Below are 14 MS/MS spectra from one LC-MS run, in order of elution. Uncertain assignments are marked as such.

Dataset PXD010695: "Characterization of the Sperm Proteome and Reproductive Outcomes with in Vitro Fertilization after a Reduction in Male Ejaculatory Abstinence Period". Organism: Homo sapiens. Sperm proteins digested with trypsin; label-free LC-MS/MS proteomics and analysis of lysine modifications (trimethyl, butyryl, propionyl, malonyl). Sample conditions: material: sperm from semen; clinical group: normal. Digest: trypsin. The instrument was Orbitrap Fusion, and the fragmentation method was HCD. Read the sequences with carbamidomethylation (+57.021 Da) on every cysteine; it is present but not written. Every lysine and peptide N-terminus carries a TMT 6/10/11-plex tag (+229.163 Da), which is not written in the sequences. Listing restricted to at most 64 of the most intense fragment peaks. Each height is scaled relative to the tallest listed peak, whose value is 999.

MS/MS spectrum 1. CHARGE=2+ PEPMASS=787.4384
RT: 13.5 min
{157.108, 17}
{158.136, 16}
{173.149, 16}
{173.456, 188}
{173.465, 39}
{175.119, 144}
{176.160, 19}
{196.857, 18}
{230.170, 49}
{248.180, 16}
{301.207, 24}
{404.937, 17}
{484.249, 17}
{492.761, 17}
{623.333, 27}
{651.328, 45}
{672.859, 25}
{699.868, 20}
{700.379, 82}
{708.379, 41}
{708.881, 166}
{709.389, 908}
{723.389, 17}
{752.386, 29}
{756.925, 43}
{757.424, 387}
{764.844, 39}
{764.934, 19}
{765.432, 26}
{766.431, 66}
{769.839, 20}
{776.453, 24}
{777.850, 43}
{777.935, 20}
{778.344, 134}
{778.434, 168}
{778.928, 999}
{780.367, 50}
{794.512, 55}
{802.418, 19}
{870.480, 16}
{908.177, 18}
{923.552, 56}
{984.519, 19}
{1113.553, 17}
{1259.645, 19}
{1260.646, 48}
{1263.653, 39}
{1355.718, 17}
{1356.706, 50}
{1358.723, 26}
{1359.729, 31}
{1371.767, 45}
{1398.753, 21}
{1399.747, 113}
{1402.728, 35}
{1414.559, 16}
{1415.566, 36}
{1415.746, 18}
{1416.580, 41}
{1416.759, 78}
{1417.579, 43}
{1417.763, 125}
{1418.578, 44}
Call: AAQEEYVKR + a sodium ion in place of a proton (+21.982 Da) (site open), probability 25%
Matched peaks: 157.108 (y1-H2O+); 175.119 (y1+); 230.170 (whole tag); 301.207 (b1+); 623.333 (a4+); 651.328 (b4+); 700.379 (b8++); 778.434 (p-H2O++); 778.928 (p-NH3++); 780.367 (b5+); 794.512 (y4+); 923.552 (y5+); 1371.767 (a8+); 1399.747 (b8+)

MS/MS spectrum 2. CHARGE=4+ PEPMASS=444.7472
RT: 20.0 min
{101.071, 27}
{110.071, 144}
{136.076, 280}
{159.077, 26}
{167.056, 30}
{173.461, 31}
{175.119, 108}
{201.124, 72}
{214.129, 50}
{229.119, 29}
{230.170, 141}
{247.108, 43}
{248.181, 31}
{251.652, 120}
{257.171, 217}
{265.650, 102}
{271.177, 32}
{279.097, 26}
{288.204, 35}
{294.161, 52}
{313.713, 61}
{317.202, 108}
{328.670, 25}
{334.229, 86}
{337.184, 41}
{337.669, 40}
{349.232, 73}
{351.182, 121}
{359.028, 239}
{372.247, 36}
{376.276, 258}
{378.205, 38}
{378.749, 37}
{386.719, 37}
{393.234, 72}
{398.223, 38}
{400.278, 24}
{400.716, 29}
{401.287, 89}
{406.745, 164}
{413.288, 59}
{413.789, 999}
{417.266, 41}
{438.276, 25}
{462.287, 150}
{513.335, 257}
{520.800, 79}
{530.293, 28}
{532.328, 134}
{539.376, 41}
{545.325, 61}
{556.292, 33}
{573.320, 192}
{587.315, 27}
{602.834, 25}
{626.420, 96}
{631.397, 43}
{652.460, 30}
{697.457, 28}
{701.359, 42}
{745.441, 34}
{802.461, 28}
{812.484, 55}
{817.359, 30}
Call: SQQYDLN[+0.9840]ALHK, probability 99%
Elemental formula: C73[13C]8H128N18[15N]2O24; Calculated mass: 1774.9619 Da
Matched peaks: 101.071 (imm Q); 110.071 (imm H); 136.076 (imm Y); 230.170 (whole tag); 257.171 (y2++); 313.713 (y3++); 317.202 (b1+); 349.232 (y4++); 376.276 (y1+); 406.745 (y5++); 417.266 (a2+); 513.335 (y2+); 520.800 (y7++); 545.325 (a3+); 556.292 (b3-NH3+); 573.320 (b3+); 626.420 (y3+); 697.457 (y4+); 812.484 (y5+)

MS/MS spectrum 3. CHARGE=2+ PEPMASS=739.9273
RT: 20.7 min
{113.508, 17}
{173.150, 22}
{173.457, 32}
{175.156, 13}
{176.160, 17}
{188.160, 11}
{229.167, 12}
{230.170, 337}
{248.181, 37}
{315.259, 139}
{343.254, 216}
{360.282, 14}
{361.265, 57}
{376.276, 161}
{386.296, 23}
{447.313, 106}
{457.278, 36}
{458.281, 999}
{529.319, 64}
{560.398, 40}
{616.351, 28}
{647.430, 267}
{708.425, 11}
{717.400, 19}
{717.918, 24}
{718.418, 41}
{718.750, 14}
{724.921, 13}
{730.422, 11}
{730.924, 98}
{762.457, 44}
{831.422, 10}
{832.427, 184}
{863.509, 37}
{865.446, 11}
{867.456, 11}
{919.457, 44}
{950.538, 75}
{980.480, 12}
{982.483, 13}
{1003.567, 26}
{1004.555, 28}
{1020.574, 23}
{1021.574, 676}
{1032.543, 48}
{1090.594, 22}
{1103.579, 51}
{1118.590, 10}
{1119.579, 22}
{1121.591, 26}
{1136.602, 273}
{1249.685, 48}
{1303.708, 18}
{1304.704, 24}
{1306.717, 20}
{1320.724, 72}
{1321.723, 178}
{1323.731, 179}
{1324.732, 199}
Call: IN[+0.9840]ASTDSLAK, probability 99%
Elemental formula: C58[13C]8H113N13[15N]2O22; Calculated mass: 1477.8394 Da; Source protein: A-kinase anchor protein 4 (AKAP4, Q5JQC9)
Matched peaks: 230.170 (whole tag); 315.259 (a1+); 343.254 (b1+); 376.276 (y1+); 447.313 (y2+); 458.281 (b2+); 529.319 (b3+); 560.398 (y3+); 616.351 (b4+); 647.430 (y4+); 717.400 (b5+); 730.924 (p-H2O++); 762.457 (y5+); 832.427 (b6+); 863.509 (y6+); 919.457 (b7+); 950.538 (y7+); 1003.567 (y8-H2O+); 1004.555 (y8-NH3+); 1021.574 (y8+); 1032.543 (b8+); 1103.579 (b9+); 1118.590 (y9-H2O+); 1119.579 (y9-NH3+); 1136.602 (y9+)

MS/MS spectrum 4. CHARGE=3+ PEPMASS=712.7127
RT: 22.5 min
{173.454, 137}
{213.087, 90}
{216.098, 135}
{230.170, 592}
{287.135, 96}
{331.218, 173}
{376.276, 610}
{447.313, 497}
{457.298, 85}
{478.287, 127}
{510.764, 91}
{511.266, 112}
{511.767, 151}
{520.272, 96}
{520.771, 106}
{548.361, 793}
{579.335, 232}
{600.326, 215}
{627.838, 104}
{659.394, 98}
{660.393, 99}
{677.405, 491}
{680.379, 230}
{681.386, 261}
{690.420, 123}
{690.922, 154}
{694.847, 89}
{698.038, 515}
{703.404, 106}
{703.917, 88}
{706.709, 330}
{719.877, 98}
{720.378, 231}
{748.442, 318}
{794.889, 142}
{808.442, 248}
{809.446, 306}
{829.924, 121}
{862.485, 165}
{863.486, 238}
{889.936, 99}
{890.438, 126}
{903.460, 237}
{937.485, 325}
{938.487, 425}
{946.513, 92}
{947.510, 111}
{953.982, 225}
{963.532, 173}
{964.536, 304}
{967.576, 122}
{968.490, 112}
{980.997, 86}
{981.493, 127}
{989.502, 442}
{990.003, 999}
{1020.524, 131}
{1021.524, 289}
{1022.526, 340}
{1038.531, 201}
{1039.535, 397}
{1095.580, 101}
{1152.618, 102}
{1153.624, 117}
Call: none found

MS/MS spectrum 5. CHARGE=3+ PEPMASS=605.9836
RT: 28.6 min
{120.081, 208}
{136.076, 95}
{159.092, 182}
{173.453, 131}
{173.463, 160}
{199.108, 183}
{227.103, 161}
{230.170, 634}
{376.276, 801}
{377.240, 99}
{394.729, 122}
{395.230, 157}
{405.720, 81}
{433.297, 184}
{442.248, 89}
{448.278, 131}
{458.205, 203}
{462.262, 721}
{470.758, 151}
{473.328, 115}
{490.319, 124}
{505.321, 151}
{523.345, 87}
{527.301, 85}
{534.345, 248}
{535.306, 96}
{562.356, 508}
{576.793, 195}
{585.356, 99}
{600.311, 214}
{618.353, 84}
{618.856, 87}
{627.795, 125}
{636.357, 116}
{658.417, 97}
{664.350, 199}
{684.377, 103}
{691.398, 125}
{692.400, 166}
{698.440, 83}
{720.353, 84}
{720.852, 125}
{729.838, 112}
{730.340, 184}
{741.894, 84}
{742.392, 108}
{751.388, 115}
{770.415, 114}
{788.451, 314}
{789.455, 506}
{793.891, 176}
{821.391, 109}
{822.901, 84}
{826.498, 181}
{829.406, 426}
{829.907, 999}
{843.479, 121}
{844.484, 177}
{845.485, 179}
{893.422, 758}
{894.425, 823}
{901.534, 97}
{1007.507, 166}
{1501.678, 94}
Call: FASENDLPEWK + a sodium ion in place of a proton (+21.982 Da) (site open), probability 90%
Source protein: Ran-specific GTPase-activating protein (RANBP1, P43487)
Matched peaks: 120.081 (imm F); 159.092 (imm W); 230.170 (whole tag); 376.276 (y1+); 377.240 (b1+); 394.729 (y4++); 448.278 (b2+); 535.306 (b3+); 562.356 (y2+); 576.793 (y7++); 600.311 (p-NH3+++); 636.357 (a4+); 664.350 (b4+); 691.398 (y3+); 720.353 (y10++); 720.852 (y10++ M+1); 788.451 (y4+); 901.534 (y5+)

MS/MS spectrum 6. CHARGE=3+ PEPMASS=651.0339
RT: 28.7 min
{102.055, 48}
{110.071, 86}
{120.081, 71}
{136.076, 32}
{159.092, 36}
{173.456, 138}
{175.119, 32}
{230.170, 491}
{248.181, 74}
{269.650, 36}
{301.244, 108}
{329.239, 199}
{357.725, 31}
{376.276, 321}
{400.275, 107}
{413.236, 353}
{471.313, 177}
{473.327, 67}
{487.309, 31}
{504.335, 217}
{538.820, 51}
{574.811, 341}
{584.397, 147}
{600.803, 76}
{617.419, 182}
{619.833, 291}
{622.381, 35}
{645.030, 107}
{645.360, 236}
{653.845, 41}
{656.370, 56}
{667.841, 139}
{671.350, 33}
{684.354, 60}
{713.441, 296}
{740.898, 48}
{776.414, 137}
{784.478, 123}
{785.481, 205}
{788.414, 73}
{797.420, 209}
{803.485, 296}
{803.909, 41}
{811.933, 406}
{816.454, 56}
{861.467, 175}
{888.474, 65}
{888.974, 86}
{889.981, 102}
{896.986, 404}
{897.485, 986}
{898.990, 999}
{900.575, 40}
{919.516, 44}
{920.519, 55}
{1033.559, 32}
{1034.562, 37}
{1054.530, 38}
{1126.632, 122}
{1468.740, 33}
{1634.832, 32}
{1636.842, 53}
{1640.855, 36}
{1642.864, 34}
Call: VAAIEALNDGELQK with a sodium ion in place of a proton (+21.982 Da); the site is not settled, probability 90%
Matched peaks: 102.055 (imm E); 230.170 (whole tag); 301.244 (a1+); 329.239 (b1+); 376.276 (y1+); 400.275 (b2+); 471.313 (b3+); 487.309 (y2-NH3+); 504.335 (y2+); 584.397 (b4+); 617.419 (y3+); 619.833 (y9++); 645.030 (p-H2O+++); 645.360 (p-NH3+++); 684.354 (y10++); 713.441 (b5+); 740.898 (y11++); 776.414 (y12++); 784.478 (b6+); 803.485 (y5+); 811.933 (y13++); 1054.530 (y7+)

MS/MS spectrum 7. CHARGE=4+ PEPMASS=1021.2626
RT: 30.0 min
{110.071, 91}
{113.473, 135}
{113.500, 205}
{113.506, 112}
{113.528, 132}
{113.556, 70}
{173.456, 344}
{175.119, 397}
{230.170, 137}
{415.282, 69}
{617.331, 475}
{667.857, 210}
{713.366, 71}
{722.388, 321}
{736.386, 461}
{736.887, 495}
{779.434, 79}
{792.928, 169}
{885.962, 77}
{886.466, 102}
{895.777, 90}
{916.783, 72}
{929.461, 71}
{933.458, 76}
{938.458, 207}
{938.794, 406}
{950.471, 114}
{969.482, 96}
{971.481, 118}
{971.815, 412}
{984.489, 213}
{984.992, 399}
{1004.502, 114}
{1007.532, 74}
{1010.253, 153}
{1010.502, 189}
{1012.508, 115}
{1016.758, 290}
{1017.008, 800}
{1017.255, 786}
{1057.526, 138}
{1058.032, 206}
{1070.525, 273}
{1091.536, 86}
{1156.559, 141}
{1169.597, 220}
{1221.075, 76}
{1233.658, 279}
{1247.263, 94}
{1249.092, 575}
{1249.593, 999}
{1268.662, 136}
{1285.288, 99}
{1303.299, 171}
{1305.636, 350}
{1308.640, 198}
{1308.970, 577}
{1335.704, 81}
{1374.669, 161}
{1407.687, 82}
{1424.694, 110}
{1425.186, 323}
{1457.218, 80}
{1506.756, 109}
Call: LKECEDTHLGEEVDRNWNEVVTQQYLFDR via the M+1 peak, probability 75% / LKECEDTHLGEEVDRN[+0.9840]WNEVVTQQYLFDR, probability 10%
Source protein: Nardilysin (NRDC, O43847)
Matched peaks for the first candidate: 110.071 (imm H); 175.119 (y1+); 230.170 (whole tag); 415.282 (b3++); 617.331 (b6++); 667.857 (b7++); 713.366 (y5+); 736.386 (b8++); 736.887 (b8++ M+1); 792.928 (b9++); 885.962 (b11++); 886.466 (b11++ M+1); 938.458 (b19+++); 938.794 (b19+++ M+1); 969.482 (y7+); 971.481 (b20+++); 971.815 (b20+++ M+1); 984.489 (y15++); 984.992 (y15++ M+1); 1004.502 (b21+++); 1016.758 (p-NH3++++); 1017.008 (p-NH3++++ M+1); 1017.255 (p-NH3++++ M+2); 1057.526 (b14++); 1058.032 (b14++ M+1); 1070.525 (y8+); 1091.536 (y17++); 1169.597 (y9+); 1233.658 (b6+); 1249.092 (y20++); 1249.593 (y20++ M+1); 1268.662 (y10+); 1305.636 (y21++); 1424.694 (y23++); 1425.186 (y23++ M+1)

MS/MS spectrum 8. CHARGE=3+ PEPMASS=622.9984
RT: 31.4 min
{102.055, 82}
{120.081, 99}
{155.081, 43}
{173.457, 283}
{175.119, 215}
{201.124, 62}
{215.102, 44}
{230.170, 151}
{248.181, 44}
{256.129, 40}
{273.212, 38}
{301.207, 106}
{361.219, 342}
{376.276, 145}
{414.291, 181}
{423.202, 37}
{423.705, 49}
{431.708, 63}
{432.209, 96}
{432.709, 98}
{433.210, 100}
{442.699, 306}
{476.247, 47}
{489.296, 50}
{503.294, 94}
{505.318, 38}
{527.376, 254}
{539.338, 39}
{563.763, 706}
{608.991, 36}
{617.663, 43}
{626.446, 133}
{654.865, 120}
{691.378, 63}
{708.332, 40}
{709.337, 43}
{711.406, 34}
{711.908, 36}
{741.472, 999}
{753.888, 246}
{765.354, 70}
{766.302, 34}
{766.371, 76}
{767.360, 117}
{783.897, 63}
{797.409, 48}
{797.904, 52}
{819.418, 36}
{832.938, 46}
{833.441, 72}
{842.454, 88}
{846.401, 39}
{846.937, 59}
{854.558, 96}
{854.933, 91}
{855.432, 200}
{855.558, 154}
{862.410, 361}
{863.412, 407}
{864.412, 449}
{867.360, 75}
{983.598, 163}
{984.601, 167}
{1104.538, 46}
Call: AILVDLEPGTMDSVR, carrying a sodium ion in place of a proton (+21.982 Da) at an undetermined site, probability 90%
Matched peaks: 155.081 (int PG); 175.119 (y1+); 215.102 (int VD); 230.170 (whole tag); 256.129 (int PGT); 273.212 (a1+); 301.207 (b1+); 361.219 (y3+); 414.291 (b2+); 431.708 (y8++); 476.247 (y4+); 527.376 (b3+); 563.763 (y10++); 626.446 (b4+); 708.332 (y6+); 741.472 (b5+); 765.354 (y7+); 783.897 (y14++); 854.558 (b6+); 862.410 (y8+)

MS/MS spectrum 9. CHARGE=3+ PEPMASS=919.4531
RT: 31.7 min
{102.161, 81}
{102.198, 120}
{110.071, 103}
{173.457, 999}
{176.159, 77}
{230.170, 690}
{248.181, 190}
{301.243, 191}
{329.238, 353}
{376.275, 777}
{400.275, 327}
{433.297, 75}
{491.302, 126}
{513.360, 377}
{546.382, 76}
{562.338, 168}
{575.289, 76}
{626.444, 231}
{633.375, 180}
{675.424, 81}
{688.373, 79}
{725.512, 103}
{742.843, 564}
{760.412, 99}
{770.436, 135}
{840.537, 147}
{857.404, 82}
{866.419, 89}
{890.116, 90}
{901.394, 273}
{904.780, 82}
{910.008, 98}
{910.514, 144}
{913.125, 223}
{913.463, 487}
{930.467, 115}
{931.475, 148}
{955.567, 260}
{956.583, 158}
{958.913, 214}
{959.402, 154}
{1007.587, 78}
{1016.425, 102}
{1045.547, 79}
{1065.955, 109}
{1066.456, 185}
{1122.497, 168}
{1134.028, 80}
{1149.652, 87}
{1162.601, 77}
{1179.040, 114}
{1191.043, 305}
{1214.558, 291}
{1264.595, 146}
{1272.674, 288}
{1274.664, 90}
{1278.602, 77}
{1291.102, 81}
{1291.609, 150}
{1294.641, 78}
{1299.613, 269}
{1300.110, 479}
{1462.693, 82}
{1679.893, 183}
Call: VAILVDDMADTCGTICHAADK, carrying a sodium ion in place of a proton (+21.982 Da) at an undetermined site, probability 90%
Matched peaks: 110.071 (imm H); 230.170 (whole tag); 301.243 (a1+); 329.238 (b1+); 376.275 (y1+); 400.275 (b2+); 491.302 (y2+); 513.360 (b3+); 562.338 (y3+); 626.444 (b4+); 633.375 (y4+); 725.512 (b5+); 770.436 (y5+); 840.537 (b6+); 901.394 (y14++); 930.467 (y6+); 955.567 (b7+); 958.913 (y15++); 1016.425 (y16++); 1065.955 (y17++); 1066.456 (y17++ M+1); 1122.497 (y18++); 1179.040 (y19++); 1191.043 (b20++); 1214.558 (y20++); 1294.641 (b10+); 1462.693 (y11+)

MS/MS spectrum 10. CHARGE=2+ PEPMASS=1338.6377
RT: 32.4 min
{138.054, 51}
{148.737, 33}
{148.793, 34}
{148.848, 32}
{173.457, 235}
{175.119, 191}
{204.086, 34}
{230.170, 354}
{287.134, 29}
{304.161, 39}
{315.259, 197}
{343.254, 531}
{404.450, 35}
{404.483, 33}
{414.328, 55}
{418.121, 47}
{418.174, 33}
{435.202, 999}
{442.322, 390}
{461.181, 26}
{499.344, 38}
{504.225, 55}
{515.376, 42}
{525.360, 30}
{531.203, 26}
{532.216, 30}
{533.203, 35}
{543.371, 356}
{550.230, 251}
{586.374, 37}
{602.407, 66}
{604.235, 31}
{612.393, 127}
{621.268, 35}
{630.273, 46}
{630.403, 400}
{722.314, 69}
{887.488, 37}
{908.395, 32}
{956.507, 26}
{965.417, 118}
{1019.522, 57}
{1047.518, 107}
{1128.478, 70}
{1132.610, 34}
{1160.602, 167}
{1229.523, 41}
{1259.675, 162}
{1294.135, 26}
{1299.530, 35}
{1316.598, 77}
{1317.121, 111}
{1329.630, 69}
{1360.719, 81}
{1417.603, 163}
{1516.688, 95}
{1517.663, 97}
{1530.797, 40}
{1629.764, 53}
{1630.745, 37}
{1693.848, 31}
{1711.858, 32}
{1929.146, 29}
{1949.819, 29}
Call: LVTSPCCIVTSTYGWTAN[+0.9840]MER, probability 99%
Elemental formula: C112[13C]4H183N28[15N]O37S3; Calculated mass: 2675.2596 Da; Source protein: Heat shock protein HSP 90-alpha (HSP90AA1, P07900)
Matched peaks: 175.119 (y1+); 230.170 (whole tag); 287.134 (y2-NH3+); 304.161 (y2+); 315.259 (a1+); 343.254 (b1+); 414.328 (a2+); 418.121 (int PCC); 418.174 (y3-NH3+); 435.202 (y3+); 442.322 (b2+); 515.376 (a3+); 525.360 (b3-H2O+); 531.203 (int PCCI); 532.216 (y4-H2O+); 533.203 (y4-NH3+); 543.371 (b3+); 550.230 (y4+); 602.407 (a4+); 604.235 (y5-NH3+); 612.393 (b4-H2O+); 621.268 (y5+); 630.273 (int PCCIV); 630.403 (b4+); 722.314 (y6+); 887.488 (b6+); 908.395 (y7+); 965.417 (y8+); 1019.522 (a7+); 1047.518 (b7+); 1128.478 (y9+); 1132.610 (a8+); 1160.602 (b8+); 1229.523 (y10+); 1259.675 (b9+); 1299.530 (y11-NH3+); 1329.630 (p-H2O++); 1360.719 (b10+); 1417.603 (y12+); 1516.688 (y13+); 1530.797 (b12-H2O+); 1629.764 (y14+); 1693.848 (b13-H2O+); 1711.858 (b13+); 1949.819 (y16+)

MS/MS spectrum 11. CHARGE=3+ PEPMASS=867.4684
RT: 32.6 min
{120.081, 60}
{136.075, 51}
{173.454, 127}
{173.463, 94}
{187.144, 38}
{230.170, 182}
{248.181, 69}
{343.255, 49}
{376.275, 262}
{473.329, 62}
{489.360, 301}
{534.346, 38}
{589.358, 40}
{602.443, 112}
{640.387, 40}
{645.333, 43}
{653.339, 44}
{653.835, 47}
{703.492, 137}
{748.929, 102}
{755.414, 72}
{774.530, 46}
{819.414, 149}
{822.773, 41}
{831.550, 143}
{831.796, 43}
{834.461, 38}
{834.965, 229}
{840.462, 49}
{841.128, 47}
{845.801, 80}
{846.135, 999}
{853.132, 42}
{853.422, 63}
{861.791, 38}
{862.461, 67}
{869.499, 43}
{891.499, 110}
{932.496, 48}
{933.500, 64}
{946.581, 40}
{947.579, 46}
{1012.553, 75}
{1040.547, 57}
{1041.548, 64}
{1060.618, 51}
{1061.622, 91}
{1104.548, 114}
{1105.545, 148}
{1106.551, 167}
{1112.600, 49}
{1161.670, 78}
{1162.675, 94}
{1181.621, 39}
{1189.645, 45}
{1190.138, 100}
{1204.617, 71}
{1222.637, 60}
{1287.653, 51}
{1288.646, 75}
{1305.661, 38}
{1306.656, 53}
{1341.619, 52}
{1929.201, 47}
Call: none found

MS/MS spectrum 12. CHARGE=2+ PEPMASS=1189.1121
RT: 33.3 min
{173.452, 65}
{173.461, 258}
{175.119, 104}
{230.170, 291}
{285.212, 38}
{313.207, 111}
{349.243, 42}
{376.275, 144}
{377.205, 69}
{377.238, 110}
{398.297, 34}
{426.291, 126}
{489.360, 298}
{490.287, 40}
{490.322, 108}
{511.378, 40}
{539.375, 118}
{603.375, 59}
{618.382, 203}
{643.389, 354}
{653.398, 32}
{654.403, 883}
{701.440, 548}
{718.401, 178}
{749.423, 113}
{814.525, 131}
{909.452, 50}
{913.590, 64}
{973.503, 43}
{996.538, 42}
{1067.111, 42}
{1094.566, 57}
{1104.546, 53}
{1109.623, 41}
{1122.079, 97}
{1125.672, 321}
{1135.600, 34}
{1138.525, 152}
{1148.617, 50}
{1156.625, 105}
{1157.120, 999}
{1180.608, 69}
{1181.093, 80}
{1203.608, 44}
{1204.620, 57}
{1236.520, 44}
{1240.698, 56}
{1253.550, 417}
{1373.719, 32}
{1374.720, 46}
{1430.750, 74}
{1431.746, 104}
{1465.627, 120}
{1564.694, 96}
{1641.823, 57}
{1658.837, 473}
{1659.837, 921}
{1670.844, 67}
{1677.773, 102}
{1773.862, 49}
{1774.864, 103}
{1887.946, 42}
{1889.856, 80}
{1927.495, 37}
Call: none found

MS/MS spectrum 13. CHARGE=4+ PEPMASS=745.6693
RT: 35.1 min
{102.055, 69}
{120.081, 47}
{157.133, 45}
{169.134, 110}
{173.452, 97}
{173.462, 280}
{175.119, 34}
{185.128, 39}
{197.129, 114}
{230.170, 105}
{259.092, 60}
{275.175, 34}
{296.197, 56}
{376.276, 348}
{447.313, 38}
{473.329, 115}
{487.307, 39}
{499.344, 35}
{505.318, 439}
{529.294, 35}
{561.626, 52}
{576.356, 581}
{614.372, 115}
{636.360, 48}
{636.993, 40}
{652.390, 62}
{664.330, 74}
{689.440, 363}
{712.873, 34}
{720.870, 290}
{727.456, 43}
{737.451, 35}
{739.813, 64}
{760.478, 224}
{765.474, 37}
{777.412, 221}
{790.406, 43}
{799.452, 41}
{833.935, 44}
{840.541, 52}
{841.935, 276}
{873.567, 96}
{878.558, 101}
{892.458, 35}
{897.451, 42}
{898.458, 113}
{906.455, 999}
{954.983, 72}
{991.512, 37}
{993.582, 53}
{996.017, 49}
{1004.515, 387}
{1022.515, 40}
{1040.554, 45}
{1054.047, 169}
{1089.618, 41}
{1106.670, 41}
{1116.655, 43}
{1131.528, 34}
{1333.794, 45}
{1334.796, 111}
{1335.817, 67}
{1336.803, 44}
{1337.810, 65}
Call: AW[+31.9898]RDPDEPVLLEEPVVLALAEK, probability 85%
Elemental formula: C130[13C]8H221N29[15N]2O41; Calculated mass: 2978.6370 Da; Source protein: Aldo-keto reductase family 1 member A1 (AKR1A1, P14550)
Matched peaks: 102.055 (imm E); 157.133 (int LA-CO); 169.134 (int PV-CO); 185.128 (int LA); 197.129 (int PV); 230.170 (whole tag); 259.092 (int EE); 296.197 (int PVV); 376.276 (y1+); 487.307 (y2-H2O+); 505.318 (y2+); 576.356 (y3+); 664.330 (b9++); 689.440 (y4+); 720.870 (b10++); 760.478 (y5+); 777.412 (b11++); 790.406 (b4+); 841.935 (b12++); 873.567 (y6+); 897.451 (b13-H2O++); 906.455 (b13++); 954.983 (b14++); 1004.515 (b15++); 1054.047 (b16++); 1131.528 (b7+)

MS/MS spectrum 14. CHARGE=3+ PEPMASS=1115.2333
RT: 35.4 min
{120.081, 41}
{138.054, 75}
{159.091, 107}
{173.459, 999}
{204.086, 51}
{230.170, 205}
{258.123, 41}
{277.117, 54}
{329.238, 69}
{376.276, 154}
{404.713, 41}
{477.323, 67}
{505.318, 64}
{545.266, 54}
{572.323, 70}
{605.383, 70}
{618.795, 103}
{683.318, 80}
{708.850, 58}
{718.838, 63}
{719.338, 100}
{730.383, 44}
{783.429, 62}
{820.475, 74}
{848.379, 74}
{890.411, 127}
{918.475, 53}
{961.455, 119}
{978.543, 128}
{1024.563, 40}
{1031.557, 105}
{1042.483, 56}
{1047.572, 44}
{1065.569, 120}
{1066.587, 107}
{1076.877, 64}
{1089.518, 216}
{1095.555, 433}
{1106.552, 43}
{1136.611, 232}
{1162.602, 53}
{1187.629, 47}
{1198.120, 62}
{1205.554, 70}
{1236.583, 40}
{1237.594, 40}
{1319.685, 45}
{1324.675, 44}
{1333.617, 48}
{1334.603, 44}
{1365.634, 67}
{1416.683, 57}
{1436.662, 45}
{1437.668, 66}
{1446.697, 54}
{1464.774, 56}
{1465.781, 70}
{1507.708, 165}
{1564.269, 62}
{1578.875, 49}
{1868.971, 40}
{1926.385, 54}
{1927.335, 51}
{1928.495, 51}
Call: NENCTLQFEAAWALTNIASGTSQQTK via the M+2 peak, probability 80% / NENCTLQFEAAWALTN[+0.9840]IASGTSQQTK via the M+1 peak, probability 20%
A deamidated peptide is hard to tell from a heavier isotope of the unmodified one.
Source protein: Importin subunit alpha-7 (KPNA6, O60684)
Matched peaks for the first candidate: 120.081 (imm F); 159.091 (imm W); 230.170 (whole tag); 376.276 (y1+); 477.323 (y2+); 605.383 (y3+); 820.475 (y5+); 848.379 (b5+); 961.455 (b6+); 978.543 (y7+); 1047.572 (y8-H2O+); 1065.569 (y8+); 1089.518 (b7+); 1136.611 (y9+); 1236.583 (b8+); 1237.594 (b8+ M+1); 1365.634 (b9+); 1436.662 (b10+); 1437.668 (b10+ M+1); 1464.774 (y12+); 1465.781 (y12+ M+1); 1507.708 (b11+)